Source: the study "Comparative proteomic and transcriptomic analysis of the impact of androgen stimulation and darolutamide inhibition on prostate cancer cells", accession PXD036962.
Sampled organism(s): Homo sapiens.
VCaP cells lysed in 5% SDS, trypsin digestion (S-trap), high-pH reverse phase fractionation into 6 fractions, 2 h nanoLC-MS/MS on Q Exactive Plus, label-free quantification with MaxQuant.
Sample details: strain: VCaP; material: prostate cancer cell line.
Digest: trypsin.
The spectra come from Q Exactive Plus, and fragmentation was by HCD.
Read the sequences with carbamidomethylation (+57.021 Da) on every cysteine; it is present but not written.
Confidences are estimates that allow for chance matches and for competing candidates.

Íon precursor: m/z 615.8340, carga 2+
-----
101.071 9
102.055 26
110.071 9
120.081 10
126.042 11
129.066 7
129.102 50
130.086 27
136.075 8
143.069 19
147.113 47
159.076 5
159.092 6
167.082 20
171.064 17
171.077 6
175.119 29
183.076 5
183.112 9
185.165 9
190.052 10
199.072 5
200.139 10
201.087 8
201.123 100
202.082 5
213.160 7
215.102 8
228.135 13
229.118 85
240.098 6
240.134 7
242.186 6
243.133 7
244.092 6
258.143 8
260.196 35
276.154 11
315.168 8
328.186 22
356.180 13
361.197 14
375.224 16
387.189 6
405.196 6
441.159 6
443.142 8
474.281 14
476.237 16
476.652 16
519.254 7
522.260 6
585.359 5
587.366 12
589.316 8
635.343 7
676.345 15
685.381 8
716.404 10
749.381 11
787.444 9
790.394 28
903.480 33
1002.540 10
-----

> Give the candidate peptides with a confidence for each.
DLVLNSLAEEK
Assignment confidence: secure, 99%

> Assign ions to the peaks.
201.123 (a2) | 229.118 (b2) | 129.102 (y1-18) | 147.113 (y1) | 903.480 (y8) | 790.394 (y7) | 130.086 (y1-17) | 102.055 (imm(E)) | 328.186 (b3) | 476.237 (y4) | 676.345 (y6) | 228.135 (int(LN)) | 276.154 (y2) | 200.139 (int(LN-28)) | 1002.540 (y9) | 185.165 (int(LV-28)) | 589.316 (y5) | 258.143 (y2-18) | 315.168 (int(LNS)) | 201.087 (int(AE)) | 213.160 (int(LV)) | 405.196 (y3) | 387.189 (y3-18) | 202.082 (int(NS)) | 183.076 (int(AE-18))